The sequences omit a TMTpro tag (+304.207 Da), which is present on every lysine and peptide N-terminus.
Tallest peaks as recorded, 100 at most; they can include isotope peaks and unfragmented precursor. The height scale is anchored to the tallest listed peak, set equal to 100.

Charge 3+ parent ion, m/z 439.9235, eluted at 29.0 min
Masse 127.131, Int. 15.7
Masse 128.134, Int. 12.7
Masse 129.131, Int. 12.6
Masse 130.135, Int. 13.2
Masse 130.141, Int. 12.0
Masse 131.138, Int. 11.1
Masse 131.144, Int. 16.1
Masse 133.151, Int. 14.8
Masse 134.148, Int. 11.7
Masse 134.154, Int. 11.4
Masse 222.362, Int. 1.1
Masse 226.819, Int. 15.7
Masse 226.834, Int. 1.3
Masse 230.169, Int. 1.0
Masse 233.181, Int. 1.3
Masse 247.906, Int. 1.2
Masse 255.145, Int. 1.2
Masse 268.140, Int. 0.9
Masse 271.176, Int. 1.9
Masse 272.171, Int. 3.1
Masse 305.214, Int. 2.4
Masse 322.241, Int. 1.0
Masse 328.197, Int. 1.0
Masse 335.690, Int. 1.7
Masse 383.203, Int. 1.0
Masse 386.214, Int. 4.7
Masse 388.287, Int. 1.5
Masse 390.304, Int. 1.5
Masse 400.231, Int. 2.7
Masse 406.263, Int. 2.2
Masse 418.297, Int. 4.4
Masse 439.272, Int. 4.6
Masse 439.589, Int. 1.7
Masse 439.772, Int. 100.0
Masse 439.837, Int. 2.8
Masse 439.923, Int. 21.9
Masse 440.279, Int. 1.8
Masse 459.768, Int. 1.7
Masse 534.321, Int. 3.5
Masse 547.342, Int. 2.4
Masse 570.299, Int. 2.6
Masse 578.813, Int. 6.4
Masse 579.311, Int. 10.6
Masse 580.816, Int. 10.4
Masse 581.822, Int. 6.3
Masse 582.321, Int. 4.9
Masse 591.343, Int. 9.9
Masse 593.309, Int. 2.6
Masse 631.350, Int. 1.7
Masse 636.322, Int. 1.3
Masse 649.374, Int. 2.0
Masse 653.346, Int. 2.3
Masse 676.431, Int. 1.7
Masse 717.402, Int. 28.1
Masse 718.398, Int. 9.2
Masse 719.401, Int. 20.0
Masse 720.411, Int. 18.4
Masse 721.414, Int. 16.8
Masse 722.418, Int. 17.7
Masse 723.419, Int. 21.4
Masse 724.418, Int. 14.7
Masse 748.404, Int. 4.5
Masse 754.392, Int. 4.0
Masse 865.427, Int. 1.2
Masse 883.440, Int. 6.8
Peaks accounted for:
y2	272.17
y3	400.23
y5^2+	335.69
y6^2+	386.21
b1	418.30
b2	547.34
b5^2+	459.77
y2-NH3	255.15
y3-NH3	383.20
y5-NH3	653.35
y6-NH3	754.39
y7-NH3	883.44
a1	390.30
parent^3+	439.92
cleaved tag	305.21
tag reporter	127.13
tag reporter	128.13
tag reporter	129.13
tag reporter	130.14
tag reporter	130.14
tag reporter	131.14
tag reporter	131.14
tag reporter	133.15
tag reporter	134.15
tag reporter	134.15
Proposed peptides: {"LETNRQPR": 0.99}
Molecular formula: C49[13C]7H97N17[15N]2O17; Calculated monoisotopic mass: 1316.7485 Da; Matched intensity: 35%; Cleavages seen: 5 of 7; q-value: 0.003; Precursor neutral mass: 1316.749 Da; Stretches of unproven order: N4-R5, P7-R8

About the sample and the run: Protein cleavage by trypsin. Measurements were performed with Orbitrap Fusion Lumos as the instrument.